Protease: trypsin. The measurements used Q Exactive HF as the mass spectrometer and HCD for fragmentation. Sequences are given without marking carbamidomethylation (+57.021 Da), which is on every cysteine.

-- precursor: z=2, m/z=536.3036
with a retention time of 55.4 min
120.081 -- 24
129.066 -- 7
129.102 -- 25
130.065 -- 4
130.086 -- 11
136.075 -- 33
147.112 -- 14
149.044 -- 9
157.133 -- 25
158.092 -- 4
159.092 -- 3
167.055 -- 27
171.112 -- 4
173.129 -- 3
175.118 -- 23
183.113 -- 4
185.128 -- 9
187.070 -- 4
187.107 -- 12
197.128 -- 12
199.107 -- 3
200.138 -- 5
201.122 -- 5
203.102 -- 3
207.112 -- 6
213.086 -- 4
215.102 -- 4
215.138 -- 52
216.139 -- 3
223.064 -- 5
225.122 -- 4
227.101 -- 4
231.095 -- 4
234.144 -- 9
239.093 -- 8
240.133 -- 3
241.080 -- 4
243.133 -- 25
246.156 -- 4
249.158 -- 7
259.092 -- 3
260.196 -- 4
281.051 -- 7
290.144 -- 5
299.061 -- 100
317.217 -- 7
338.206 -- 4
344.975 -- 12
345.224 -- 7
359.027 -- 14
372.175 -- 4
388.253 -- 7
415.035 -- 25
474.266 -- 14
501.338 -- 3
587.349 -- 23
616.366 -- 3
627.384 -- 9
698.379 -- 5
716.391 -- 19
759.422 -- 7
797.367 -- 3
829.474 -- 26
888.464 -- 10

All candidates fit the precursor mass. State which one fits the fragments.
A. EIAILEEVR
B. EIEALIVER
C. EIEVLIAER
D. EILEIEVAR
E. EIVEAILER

D; EILEIEVAR.

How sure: near certain
Identified fragments:
215.138 a2
829.474 y7
243.133 b2
175.118 y1
587.349 y5
716.391 y6
474.266 y4
345.224 y3
698.379 y6-H2O
225.122 b2-H2O
372.175 internal-EIE
246.156 y2
158.092 y1-NH3
338.206 b3-H2O
216.139 a2 M+1
Likely interfering peptide: ALEEELAGLK, 2+, precursor 536.80. Ions: y1 147.112, b2 185.128, y2 260.196, y3 317.217, y4 388.253, y5 501.338, y7 759.422, y8 888.464